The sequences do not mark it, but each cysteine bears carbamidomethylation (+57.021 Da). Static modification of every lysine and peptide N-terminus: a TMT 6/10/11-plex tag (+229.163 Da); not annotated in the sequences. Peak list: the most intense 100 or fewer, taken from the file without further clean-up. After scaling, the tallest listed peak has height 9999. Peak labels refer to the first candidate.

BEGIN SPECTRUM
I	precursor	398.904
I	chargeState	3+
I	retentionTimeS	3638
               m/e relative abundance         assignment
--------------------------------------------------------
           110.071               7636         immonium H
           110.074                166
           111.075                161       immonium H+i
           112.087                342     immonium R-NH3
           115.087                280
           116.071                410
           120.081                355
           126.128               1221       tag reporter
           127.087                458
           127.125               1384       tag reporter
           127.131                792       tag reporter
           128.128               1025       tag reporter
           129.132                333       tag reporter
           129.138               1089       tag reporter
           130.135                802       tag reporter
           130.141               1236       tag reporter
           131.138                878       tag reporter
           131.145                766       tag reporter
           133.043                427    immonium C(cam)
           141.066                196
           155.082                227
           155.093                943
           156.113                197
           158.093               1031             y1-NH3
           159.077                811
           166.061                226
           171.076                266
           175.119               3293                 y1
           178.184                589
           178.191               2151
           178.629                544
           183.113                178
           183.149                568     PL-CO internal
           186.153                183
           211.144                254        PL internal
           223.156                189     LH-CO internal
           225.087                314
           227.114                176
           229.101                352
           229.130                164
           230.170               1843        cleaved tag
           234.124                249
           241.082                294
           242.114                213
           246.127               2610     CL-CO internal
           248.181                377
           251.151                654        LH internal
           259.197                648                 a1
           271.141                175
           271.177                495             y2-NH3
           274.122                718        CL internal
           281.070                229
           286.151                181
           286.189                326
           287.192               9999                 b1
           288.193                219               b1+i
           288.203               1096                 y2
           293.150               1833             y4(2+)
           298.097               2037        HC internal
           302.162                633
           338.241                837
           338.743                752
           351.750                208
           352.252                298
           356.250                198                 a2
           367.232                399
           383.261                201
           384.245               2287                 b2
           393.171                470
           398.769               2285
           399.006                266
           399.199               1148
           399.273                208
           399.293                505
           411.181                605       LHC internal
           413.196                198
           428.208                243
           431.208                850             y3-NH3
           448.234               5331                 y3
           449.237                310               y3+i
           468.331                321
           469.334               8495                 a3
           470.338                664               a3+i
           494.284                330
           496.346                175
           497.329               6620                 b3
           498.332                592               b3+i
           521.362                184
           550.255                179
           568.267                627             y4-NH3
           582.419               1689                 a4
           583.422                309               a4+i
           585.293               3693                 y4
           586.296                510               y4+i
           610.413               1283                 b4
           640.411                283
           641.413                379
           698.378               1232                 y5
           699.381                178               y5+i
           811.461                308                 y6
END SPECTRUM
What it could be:
* GPLLHCLR 99%
Modifications: only the fixed ones
Monoisotopic mass: 1193.6906 Da
From protein: Long-chain fatty acid transport protein 3 (SLC27A3, Q5K4L6)
Position in protein: 204-211
Taxon: Homo sapiens
Neutral mass: 1193.690 Da
Order not shown by the fragments: none

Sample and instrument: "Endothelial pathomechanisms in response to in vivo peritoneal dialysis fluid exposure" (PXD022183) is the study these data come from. This one is from Homo sapiens. The digesting enzyme was trypsin. Note that the data were acquired on Q Exactive with HCD fragmentation.